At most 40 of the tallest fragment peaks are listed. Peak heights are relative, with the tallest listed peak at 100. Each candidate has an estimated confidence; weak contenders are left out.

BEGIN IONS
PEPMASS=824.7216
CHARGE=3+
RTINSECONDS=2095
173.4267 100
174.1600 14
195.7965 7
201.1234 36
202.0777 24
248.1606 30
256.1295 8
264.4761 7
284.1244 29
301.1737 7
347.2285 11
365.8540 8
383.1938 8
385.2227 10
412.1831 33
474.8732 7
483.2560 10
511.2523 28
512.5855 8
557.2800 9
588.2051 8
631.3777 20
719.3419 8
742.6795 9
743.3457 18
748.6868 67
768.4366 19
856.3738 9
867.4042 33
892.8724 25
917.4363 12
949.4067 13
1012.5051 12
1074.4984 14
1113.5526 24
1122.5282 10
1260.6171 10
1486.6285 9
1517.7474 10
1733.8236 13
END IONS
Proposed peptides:
  DLPGEQVSEEQFTDEHGNIVTK (very strong, 99%)
Chemical formula: C105H162N28O41 | Monoisotopic mass: 2471.1452 Da | Mass error: -0.9 ppm | Explained intensity: 51% | Bond coverage: 10 of 21 | Observed mass: 2471.143 Da | Order taken from the database: D1-L2, P3-G4, E5-V7, S8-Q11, D14-E15, G17-I19, T21-K22
Marked peaks:
a2	201.12
y2	248.16
int PGE	284.12
y3	347.23
b4	383.19
int PGEQ	412.18
int PGEQV	511.25
y10^2	557.28
y6	631.38
y20^3	748.69
y7	768.44
y15^2	867.40
y9	1012.51
y10	1113.55
y20^2	1122.53
y11	1260.62

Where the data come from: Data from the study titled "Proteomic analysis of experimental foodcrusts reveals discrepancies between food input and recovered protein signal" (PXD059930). Enzyme: trypsin. Peptides were fragmented with HCD and the spectra were recorded on Orbitrap Fusion.